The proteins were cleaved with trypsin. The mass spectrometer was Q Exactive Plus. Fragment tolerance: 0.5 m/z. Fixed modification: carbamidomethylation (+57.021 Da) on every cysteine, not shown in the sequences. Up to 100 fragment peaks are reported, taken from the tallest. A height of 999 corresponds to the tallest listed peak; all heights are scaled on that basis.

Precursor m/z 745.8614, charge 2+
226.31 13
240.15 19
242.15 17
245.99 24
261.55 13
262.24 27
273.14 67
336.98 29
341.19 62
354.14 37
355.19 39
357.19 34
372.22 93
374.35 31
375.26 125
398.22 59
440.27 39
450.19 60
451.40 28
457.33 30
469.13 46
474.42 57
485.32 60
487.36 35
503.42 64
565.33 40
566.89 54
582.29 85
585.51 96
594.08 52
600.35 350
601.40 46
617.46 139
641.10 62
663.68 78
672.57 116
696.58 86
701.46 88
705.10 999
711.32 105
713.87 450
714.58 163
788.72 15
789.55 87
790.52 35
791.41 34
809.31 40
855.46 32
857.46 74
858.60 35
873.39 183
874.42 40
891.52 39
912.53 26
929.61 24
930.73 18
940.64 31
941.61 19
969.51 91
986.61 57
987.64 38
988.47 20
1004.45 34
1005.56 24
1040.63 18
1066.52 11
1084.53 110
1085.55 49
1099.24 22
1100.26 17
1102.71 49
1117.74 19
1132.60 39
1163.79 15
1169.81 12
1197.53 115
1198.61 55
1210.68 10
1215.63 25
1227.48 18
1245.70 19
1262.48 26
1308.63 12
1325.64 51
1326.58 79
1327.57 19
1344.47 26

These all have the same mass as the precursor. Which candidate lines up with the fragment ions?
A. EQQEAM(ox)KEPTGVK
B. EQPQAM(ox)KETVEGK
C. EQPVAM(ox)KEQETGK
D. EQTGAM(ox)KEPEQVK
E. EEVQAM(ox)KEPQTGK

Answer: D
Matches (b and y ions) = 5 for A, 7 for B, 6 for C, 16 for D and 6 for E.

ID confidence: high, 99%
Interpreted peaks: 341.19 b3-H2O | 357.19 y3-NH3 | 374.35 y3 | 398.22 b4-H2O | 469.13 b5-H2O | 485.32 y4-H2O | 487.36 b5 | 503.42 y4 | 566.89 y10(2+) | 582.29 y5-H2O | 600.35 y5 | 601.40 y5 M+1 | 617.46 y11(2+) | 672.57 y12-H2O(2+) | 711.32 y6-H2O | 857.46 y7 | 858.60 y7 M+1 | 873.39 b8-H2O | 891.52 b8 | 986.61 y8-H2O | 1004.45 y8 | 1005.56 y8 M+1 | 1132.60 y10 | 1215.63 y11-H2O | 1326.58 b12-H2O